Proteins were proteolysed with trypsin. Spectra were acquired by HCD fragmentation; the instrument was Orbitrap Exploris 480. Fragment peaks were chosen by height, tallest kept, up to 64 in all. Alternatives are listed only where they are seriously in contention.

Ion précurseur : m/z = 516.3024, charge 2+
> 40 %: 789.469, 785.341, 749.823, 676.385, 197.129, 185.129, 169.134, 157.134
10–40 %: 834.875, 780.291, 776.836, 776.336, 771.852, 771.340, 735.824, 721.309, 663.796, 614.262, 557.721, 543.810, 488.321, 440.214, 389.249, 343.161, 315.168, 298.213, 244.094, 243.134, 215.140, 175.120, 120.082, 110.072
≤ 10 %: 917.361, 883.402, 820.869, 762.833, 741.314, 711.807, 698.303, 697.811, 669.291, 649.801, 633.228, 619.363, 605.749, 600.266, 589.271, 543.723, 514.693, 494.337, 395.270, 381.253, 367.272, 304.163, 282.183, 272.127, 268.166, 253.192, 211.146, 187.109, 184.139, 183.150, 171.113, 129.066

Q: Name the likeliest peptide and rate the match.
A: ELLGMVTLR - 0.99

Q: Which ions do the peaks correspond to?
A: 175.120: y1 +R; 389.249: y3 +TL; 488.321: y4 +V; 619.363: y5 +M; 676.385: y6 +G; 789.469: y7 +L; 243.134: b2 +EL; 215.140: a2

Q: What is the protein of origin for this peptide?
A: Inosine-5'-monophosphate dehydrogenase (guaB, Q6M0Y5, Methanococcus maripaludis), residues 197 to 205.

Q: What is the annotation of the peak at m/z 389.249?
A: m/z 389.249: y3, the last 3 residues (TLR), charge 1+.

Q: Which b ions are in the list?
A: b2.

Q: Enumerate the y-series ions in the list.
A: y1, y3, y4, y5, y6 and y7.